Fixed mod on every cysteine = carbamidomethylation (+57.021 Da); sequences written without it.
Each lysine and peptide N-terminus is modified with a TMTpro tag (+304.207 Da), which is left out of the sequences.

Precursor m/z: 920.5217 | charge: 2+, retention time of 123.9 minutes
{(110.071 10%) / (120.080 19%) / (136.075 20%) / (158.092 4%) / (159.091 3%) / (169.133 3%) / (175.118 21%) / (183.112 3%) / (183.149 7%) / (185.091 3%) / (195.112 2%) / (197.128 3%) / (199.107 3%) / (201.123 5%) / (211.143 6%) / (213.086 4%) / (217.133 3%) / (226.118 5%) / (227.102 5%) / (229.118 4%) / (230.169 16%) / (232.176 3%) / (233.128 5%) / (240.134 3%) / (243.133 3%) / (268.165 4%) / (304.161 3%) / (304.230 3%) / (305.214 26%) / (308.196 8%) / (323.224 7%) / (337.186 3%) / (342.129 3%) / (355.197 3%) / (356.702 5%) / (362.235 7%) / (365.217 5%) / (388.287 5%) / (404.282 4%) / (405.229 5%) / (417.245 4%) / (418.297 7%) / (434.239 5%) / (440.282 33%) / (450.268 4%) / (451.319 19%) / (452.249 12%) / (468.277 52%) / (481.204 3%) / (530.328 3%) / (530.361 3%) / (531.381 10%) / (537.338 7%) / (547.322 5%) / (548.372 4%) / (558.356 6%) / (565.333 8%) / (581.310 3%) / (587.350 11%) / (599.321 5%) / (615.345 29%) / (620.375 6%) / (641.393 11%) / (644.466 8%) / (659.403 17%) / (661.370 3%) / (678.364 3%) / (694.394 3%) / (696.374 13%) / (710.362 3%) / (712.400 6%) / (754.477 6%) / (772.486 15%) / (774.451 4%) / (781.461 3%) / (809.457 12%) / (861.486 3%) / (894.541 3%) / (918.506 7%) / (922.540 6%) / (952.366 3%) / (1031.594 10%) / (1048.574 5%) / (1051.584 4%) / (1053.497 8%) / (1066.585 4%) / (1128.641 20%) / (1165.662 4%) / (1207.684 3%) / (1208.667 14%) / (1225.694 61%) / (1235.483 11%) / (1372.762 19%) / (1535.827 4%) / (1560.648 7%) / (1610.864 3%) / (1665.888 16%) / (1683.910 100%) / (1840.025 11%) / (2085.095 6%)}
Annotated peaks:
| m/z | ion |
|---|---|
| 175.118 | y1 +R |
| 304.161 | y2 +E |
| 417.245 | y3 +L |
| 530.328 | y4 +I |
| 661.370 | y5 +M |
| 774.451 | y6 +I |
| 861.486 | y7 +S |
| 918.506 | y8 +G |
| 1031.594 | y9 +L |
| 1128.641 | y10 +P |
| 1225.694 | y11 +P |
| 1372.762 | y12 +F |
| 468.277 | b1 +Y |
| 615.345 | b2 +F |
| 712.400 | b3 +P |
| 809.457 | b4 +P |
| 922.540 | b5 +L |
| 1066.585 | b7 +GS |
| 158.092 | y1-NH3 |
| 1207.684 | y11-H2O |
| 1208.667 | y11-NH3 |
| 1048.574 | b7-H2O |
| 440.282 | a1 |
| 587.350 | a2 |
| 781.461 | a4 |
| 894.541 | a5 |
| 1840.025 | prec |
| 183.112 | internal SI-H2O |
| 183.149 | internal PL-CO |
| 195.112 | internal PP |
| 201.123 | internal SI |
| 211.143 | internal PL |
| 243.133 | internal LE |
| 268.165 | internal PLG |
| 308.196 | internal PPL |
| 355.197 | internal PLGS |
| 365.217 | internal PPLG |
| 452.249 | internal PPLGS |
| 565.333 | internal PPLGSI |
| 599.321 | internal PLGSIM |
| 120.080 | immonium F |
| 136.075 | immonium Y |
| 305.214 | whole tag |
Suggested sequence: YFPPLGSIMILER
Probability correct: 99%
Next best: none close
PTMs: only the fixed ones
Formula: C81[13C]7H139N17[15N]2O21S
Calculated mass: 1839.0289 Da
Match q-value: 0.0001
Protein's organism: Mus musculus
Neutral mass: 1839.029 Da

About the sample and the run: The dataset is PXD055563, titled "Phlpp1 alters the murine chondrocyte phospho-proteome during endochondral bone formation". The specimen is from Mus musculus. Experimental condition: material: chondrocytes; extract: total protein (unenriched); fraction: 10. Cleaved with trypsin. These spectra were measured on Orbitrap Fusion Lumos.